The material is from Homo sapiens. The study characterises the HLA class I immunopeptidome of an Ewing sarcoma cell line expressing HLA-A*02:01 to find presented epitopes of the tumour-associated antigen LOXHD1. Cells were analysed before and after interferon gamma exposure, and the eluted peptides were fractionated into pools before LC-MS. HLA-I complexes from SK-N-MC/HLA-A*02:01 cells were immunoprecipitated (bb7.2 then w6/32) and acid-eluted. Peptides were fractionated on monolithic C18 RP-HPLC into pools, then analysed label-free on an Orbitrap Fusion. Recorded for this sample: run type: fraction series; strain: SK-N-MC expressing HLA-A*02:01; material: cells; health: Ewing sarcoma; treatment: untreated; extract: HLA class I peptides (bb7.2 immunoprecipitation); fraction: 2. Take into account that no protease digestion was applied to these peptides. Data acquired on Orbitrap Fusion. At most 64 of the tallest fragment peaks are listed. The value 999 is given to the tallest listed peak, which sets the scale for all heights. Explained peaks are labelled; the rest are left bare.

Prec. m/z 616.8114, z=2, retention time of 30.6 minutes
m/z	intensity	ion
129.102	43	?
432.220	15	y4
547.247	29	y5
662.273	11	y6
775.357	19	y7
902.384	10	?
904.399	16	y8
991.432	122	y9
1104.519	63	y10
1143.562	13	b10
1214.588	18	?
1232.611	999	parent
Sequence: KLSELDDRADA
ID confidence: secure
Theoretical neutral mass: 1231.6044 Da
Mass error: +3.1 ppm
Intensity explained: 95%
Cleavages seen: 8 of 10
Measured neutral mass: 1231.608 Da